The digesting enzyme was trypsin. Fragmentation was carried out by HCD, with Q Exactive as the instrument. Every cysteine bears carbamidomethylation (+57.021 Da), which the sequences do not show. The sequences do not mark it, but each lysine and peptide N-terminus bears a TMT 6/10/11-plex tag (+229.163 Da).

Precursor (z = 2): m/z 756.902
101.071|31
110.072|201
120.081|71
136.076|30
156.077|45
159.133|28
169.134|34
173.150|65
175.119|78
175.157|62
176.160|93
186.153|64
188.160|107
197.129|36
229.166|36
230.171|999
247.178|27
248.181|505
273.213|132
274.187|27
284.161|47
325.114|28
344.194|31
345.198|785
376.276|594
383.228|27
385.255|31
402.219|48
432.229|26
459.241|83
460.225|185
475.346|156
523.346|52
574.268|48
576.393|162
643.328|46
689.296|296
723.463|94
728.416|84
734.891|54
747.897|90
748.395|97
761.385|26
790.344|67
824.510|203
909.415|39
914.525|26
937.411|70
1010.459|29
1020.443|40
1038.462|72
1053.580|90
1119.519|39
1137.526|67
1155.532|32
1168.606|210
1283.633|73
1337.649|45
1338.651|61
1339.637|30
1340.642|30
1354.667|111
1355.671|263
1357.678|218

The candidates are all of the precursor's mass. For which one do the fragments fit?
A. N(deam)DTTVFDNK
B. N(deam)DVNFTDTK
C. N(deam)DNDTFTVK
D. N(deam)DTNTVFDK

(C)
A count of matched b and y ions gives 7 for A, 6 for B, 15 for C and 6 for D.

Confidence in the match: 0.99
Explained peaks:
120.081  imm F
230.171  intact tag
345.198  b1
376.276  y1
432.229  a2
460.225  b2
475.346  y2
574.268  b3
576.393  y3
689.296  b4
723.463  y4
747.897  prec-H2O 2+
748.395  prec-NH3 2+
790.344  b5
824.510  y5
909.415  a6
937.411  b6
1010.459  a7
1020.443  b7-H2O
1038.462  b7
1053.580  y7
1119.519  b8-H2O
1137.526  b8
1168.606  y8